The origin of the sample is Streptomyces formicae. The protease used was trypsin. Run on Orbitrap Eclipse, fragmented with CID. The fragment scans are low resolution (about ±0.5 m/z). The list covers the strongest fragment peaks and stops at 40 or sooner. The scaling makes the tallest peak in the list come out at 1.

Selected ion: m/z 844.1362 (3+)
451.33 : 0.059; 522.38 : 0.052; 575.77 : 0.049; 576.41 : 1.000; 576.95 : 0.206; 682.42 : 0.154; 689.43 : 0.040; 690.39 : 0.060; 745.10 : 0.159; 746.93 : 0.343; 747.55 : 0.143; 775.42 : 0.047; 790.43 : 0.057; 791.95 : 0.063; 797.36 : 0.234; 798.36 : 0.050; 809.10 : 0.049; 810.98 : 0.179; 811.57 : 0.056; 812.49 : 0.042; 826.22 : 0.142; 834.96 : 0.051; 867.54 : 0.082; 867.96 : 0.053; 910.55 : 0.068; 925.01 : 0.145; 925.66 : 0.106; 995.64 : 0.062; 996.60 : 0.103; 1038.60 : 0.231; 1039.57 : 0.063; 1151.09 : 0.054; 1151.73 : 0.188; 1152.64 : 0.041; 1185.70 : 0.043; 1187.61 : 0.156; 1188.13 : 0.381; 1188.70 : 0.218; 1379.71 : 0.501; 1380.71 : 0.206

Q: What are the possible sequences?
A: [+304.2071]-VK[+304.2071]VTDPEDGAIDC[+57.0215]AK[+304.2071], probability 99%

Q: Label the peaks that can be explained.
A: 451.33 y(1), 522.38 y(2), 576.41 b(5)^2, 682.42 y(3), 689.43 b(7)^2, 690.39 y(10)^2, 746.93 b(8)^2, 775.42 b(9)^2, 797.36 y(4), 810.98 b(10)^2, 867.54 b(11)^2, 910.55 y(5), 925.01 b(12)^2, 1038.60 y(7), 1039.57 y(7) isotope, 1151.73 b(5), 1152.64 b(5) isotope, 1379.71 y(10), 1380.71 y(10) isotope

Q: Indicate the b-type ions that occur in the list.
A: b5, b7, b8, b9, b10, b11 and b12.